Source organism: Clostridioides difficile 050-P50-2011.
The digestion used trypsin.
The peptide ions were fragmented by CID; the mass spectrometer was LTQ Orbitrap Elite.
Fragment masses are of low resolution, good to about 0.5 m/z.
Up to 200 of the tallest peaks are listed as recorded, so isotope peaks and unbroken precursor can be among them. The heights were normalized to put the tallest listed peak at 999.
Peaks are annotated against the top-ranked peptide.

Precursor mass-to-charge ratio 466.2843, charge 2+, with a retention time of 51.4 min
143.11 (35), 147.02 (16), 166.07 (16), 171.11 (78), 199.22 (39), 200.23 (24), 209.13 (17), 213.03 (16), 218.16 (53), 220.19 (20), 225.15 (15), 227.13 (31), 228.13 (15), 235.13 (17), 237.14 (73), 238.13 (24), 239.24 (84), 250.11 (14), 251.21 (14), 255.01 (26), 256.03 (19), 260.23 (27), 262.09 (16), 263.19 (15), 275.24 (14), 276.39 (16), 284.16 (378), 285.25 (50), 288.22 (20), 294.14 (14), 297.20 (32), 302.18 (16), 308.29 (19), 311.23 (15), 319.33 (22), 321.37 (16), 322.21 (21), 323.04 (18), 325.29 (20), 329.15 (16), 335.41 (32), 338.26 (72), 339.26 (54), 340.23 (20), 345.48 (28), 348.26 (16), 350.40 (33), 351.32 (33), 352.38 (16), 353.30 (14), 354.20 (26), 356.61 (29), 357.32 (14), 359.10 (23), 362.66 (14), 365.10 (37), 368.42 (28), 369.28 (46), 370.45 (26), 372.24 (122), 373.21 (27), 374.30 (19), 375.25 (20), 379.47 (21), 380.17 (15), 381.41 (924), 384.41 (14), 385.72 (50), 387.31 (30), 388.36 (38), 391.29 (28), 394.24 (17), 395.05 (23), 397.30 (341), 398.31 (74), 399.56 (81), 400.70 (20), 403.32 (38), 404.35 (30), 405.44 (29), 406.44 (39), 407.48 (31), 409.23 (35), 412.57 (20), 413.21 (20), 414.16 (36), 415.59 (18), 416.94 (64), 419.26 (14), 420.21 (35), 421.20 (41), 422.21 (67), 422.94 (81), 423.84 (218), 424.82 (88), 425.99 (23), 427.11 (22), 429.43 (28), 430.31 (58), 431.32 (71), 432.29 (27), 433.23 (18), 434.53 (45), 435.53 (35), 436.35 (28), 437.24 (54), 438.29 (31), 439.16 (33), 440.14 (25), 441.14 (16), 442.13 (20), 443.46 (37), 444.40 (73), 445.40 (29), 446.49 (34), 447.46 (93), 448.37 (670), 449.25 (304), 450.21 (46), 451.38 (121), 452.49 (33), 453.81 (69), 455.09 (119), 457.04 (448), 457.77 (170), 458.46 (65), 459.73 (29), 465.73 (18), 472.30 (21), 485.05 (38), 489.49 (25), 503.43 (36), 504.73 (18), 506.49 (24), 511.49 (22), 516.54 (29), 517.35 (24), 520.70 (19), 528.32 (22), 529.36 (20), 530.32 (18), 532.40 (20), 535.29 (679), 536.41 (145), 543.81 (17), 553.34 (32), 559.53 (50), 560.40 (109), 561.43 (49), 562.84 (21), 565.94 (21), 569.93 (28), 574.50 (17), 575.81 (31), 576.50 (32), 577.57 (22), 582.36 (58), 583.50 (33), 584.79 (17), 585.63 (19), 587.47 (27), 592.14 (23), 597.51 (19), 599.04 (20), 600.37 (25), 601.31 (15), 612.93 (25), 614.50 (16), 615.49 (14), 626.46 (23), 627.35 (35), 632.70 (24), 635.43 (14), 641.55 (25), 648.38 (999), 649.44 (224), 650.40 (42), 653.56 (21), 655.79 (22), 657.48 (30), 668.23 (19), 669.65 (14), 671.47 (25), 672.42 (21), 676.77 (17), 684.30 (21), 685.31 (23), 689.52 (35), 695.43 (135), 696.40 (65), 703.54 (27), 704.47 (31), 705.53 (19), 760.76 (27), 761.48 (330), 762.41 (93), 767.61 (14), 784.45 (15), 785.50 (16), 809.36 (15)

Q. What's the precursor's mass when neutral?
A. 930.554 Da, found by subtracting 1.00728 from the m/z and multiplying the difference by 2.

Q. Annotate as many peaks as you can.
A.
218.16  y2
372.24  y4
535.29  y5
648.38  y6
761.48  y7
381.41  y7²⁺
171.11  b2
284.16  b3
397.30  b4
560.40  b5
657.48  b6
143.11  a2
457.04  prec-H2O²⁺
373.21  y4 M+1
398.31  b4 M+1
536.41  y5 M+1
561.43  b5 M+1
649.44  y6 M+1
762.41  y7 M+1

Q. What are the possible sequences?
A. GLILYPGAK
Confidence: confident, 99%

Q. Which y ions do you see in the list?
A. y2, y4, y5, y6 and y7.

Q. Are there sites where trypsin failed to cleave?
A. None were missed.

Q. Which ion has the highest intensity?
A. m/z: 648.38 | Ion: y6 | Description: the last 6 residues (LYPGAK), charge 1+